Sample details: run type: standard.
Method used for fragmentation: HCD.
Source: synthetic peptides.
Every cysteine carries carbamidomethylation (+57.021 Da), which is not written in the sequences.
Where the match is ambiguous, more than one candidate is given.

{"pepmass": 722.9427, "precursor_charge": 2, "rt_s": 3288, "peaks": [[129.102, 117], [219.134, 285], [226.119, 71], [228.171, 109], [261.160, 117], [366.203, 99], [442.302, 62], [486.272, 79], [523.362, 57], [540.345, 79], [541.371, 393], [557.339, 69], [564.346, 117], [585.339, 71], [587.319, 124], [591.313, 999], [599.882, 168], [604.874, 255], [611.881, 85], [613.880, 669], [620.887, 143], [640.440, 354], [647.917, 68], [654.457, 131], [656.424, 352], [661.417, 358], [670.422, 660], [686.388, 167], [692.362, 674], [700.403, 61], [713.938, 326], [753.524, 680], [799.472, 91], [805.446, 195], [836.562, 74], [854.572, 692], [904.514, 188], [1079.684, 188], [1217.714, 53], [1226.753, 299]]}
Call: VKLSIVLTPQFLS
Chance of being right: 0.99
Other contenders: none found
Modified residues: none
Mass error: +0.5 ppm
Intensity explained: 82%
Bond coverage: 8 of 12
Precursor neutral mass: 1443.871 Da
Residues whose order the peaks leave open: V1-K2, L3-I5, P9-Q10
Matched peaks:
m/z 219.134: y2+
m/z 226.119: int(PQ)
m/z 228.171: b2+
m/z 261.160: int(FL)
m/z 366.203: y3+
m/z 442.302: int(KLSI)
m/z 486.272: int(PQFL)
m/z 523.362: b5-H2O+
m/z 540.345: b10++
m/z 541.371: b5+
m/z 591.313: y5+
m/z 604.874: b11-H2O++
m/z 613.880: b11++
m/z 640.440: b6+
m/z 661.417: b12-H2O++
m/z 670.422: b12++
m/z 692.362: y6+
m/z 713.938: precursor-H2O++
m/z 753.524: b7+
m/z 805.446: y7+
m/z 836.562: b8-H2O+
m/z 854.572: b8+
m/z 904.514: y8+
m/z 1079.684: b10+
m/z 1217.714: y11+
m/z 1226.753: b11+